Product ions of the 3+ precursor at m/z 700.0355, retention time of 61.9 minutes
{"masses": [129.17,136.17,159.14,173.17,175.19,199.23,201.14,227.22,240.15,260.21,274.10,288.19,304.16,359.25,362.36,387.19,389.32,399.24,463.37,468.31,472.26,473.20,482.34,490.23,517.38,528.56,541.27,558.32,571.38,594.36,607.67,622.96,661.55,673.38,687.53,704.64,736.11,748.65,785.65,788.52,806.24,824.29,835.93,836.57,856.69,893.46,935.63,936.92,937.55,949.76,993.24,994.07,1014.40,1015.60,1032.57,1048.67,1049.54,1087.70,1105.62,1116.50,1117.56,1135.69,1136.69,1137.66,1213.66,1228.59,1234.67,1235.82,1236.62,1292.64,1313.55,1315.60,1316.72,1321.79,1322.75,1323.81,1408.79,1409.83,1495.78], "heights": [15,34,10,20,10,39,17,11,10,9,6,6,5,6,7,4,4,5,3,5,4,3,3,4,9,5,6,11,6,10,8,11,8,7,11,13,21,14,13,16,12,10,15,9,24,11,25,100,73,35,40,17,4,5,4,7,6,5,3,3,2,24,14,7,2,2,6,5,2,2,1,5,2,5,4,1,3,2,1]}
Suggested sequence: LSGETDSSSVSIFTGIKELK
Probability correct: 0.99
Next best: none close
Modifications: none
Calculated monoisotopic mass: 2097.0841 Da
Share of listed intensity explained: 41%
Bonds covered: 16 of 19
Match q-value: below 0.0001
Protein: Alpha-catulin (Ctnnal1, O88327)
Species: Mus musculus
Neutral mass: 2097.085 Da
Marked peaks: {"y2": 260.21, "y3": 389.32, "y4": 517.38, "y6": 687.53, "y7": 788.52, "y8": 935.63, "y8^2+": 468.31, "y9": 1048.67, "y10": 1135.69, "y11": 1234.67, "y12": 1321.79, "y12^2+": 661.55, "y13": 1408.79, "y14": 1495.78, "y14^2+": 748.65, "y15^2+": 806.24, "y16^2+": 856.69, "y16^3+": 571.38, "y18^2+": 949.76, "y19^2+": 993.24, "b2": 201.14, "b4": 387.19, "b10^2+": 482.34, "y1-18": 129.17, "b3-18": 240.15, "b11-18": 1032.57, "b13-18": 1292.64, "a2": 173.17, "a4": 359.25, "y10 M+1": 1136.69, "y11 M+1": 1235.82, "y12 M+1": 1322.75, "y13 M+1": 1409.83}

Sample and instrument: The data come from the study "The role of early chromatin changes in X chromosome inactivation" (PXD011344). The sample derives from Mus musculus. Sample details: strain: TX1072 female embryonic stem cell line or derived clone; material: embryonic stem cell nuclear extract; extract: anti-FLAG immunoprecipitation, on-bead digest. The proteins underwent trypsin digestion. Instrument used: Orbitrap Fusion. Fragmentation used: HCD. The fragment scans are low resolution (about ±0.5 m/z).